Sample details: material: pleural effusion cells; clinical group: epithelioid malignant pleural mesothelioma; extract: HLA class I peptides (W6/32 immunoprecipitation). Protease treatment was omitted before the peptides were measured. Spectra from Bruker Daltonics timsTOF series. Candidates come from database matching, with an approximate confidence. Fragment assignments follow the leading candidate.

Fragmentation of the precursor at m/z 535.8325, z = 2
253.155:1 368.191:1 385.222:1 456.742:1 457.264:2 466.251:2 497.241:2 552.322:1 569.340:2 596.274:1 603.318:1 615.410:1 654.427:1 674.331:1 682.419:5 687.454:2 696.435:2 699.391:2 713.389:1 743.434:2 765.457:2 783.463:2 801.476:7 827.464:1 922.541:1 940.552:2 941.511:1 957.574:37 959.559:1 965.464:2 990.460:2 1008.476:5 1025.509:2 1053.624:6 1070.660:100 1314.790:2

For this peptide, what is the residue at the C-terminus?
L/I = leucine or isoleucine.

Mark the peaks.
b(3)-NH3 368.19 | b(3) 385.22 | b(5) 569.34 | y(5) 615.41 | a(6) 654.43 | b(6) 682.42 | b(7)-H2O 765.46 | b(7) 783.46 | y(7) 801.48 | b(8)-NH3 922.54 | y(8)-NH3 940.55 | y(8) 957.57 | precursor 1070.66

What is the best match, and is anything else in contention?
IRDALITRL - 99%